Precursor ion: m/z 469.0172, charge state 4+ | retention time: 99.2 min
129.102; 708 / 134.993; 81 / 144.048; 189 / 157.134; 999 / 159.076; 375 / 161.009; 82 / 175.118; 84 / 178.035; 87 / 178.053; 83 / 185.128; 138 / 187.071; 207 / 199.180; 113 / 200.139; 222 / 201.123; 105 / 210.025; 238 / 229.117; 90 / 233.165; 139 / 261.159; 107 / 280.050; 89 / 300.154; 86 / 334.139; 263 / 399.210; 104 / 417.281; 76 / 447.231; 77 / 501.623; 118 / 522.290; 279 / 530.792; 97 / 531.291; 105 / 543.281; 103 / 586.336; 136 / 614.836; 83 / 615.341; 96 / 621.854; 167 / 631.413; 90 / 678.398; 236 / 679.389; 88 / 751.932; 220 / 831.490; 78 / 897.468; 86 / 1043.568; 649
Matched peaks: 129.102 is y1-H2O+, 157.134 is a2+, 159.076 is int DA-CO, 185.128 is b2+, 187.071 is int DA, 200.139 is y2-H2O+, 201.123 is y2-NH3+, 229.117 is int ID, 233.165 is int FL-CO, 261.159 is int FL, 300.154 is b3+, 334.139 is int DAF, 417.281 is y4+, 501.623 is y14+++, 522.290 is y10++, 586.336 is y11++, 621.854 is y12++, 631.413 is y6+, 678.398 is y13++, 751.932 is y14++, 831.490 is y8+, 1043.568 is y10+
What it could be:
1) AIDAFLAKPDAETLKAAK (99%)
Modifications: none
Elemental formula: C85H141N21O26
Precursor mass error: +2.1 ppm
Intensity explained: 74%
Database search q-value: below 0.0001
Species: Pseudomonas aeruginosa
Order not shown by the fragments: A1-I2, P9-D10, A11-E12, T13-L14, K15-K18

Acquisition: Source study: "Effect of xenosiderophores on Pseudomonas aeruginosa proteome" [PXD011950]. Species: Pseudomonas aeruginosa PAO1. Recorded for this sample: strain: PAO1; material: cell lysate; medium: iron-starvation medium. Proteins were cut into peptides with trypsin. The mass spectrometer was Q Exactive.